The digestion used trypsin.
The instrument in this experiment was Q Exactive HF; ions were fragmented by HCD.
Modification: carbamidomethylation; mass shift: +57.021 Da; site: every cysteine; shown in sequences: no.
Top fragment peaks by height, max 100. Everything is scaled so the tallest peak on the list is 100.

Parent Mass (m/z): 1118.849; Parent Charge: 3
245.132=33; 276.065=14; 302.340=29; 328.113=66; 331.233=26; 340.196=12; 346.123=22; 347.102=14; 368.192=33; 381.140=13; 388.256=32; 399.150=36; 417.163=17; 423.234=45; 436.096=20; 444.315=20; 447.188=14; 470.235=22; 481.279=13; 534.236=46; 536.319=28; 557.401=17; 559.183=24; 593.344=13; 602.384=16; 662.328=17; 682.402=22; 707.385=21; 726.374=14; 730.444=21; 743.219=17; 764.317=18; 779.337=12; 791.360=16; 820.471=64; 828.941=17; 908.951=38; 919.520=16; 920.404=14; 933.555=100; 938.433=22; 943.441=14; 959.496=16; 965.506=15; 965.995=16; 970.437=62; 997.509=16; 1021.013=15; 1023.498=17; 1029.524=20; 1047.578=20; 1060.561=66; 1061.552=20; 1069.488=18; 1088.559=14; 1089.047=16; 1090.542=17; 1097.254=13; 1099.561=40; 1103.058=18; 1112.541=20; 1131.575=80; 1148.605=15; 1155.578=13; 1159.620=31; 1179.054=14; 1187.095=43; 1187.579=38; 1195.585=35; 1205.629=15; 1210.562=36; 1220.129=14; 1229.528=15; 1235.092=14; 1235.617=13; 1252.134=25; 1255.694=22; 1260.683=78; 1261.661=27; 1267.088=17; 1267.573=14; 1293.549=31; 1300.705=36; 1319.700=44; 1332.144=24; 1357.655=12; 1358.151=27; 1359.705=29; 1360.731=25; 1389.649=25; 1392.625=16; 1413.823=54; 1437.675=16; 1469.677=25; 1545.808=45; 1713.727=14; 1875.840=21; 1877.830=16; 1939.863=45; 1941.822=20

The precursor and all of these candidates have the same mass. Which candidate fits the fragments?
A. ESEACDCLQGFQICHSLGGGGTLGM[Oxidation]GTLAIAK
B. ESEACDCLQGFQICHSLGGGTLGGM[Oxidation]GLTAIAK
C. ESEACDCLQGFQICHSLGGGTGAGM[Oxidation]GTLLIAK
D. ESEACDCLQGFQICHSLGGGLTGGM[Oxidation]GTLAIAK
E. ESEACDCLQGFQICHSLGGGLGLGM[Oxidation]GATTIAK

Chosen: C (ESEACDCLQGFQICHSLGGGTGAGM[Oxidation]GTLLIAK). Series b and y, matched ions: 16 for A, 17 for B, 19 for C, 16 for D and 15 for E.

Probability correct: 99%
Fragment assignments: {"y3": 331.23, "y4": 444.32, "y5": 557.40, "y9": 919.52, "y11": 1047.58, "y15": 1319.70, "y18++": 828.94, "y19++": 908.95, "y20++": 965.51, "y21++": 1029.52, "y22++": 1103.06, "y23++": 1131.58, "y24++": 1195.59, "y25++": 1252.13, "y26++": 1332.14, "y27++": 1389.65, "y28++": 1469.68, "b3": 346.12, "b4": 417.16, "y15-CH4SO": 1255.69, "y21-NH3++": 1021.01, "y24-NH3++": 1187.10, "y28-CH4SO++": 1437.68, "b3-H2O": 328.11, "b4-H2O": 399.15, "b5-H2O": 559.18, "int ACD": 347.10, "int CDC": 436.10}